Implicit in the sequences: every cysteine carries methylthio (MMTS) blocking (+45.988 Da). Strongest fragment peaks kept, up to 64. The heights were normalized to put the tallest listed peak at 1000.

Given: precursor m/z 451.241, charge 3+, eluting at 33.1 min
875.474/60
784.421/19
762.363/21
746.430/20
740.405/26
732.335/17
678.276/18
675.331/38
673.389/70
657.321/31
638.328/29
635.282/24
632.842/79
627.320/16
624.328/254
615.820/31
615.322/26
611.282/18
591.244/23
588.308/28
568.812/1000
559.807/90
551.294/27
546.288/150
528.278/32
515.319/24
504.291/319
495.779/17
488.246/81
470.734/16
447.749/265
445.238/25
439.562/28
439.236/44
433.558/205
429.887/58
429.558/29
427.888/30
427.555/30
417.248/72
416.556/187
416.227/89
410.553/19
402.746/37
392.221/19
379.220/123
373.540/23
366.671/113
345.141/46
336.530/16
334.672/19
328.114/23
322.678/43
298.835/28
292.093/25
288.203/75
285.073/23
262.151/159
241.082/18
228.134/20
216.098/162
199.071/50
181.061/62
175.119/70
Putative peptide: SQELHLRPESR (very strong, 99%)
PTMs: none
Chemical formula: C56H94N20O19
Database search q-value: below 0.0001
From protein: Nuclear receptor corepressor 2 (Ncor2, Q9WU42)
Precursor neutral mass: 1350.701 Da
Residues whose order the peaks leave open: P8-E9
Marked peaks: y9(2+) at 568.812, y8(2+) at 504.291, y7(2+) at 447.749, y10-NH3(2+) at 624.328, b2 at 216.098, y2 at 262.151, y6(2+) at 379.220, y9-H2O(2+) at 559.807, y4 at 488.246, y10(2+) at 632.842, y1 at 175.119, b2-NH3 at 199.071, b3 at 345.141, y7-NH3(2+) at 439.236, y5(2+) at 322.678, y6-NH3 at 740.405, p-H2O(3+) at 445.238, b3-NH3 at 328.114, y8-NH3(2+) at 495.779, y5-NH3 at 627.320, y8(3+) at 336.530

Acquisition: Sample origin: Mus musculus. Sample details: strain: TSGFP trophoblast stem cell line; material: trophoblast stem cells; genotype: Tbl1x-3xFlag overexpression; treatment: PD0325901; dose: 3 µM; extract: anti-FLAG co-immunoprecipitation of nuclear extract, on-bead digest; method: Orbitrap Fusion Lumos. Proteins were proteolysed with trypsin. Fragmentation was carried out by HCD.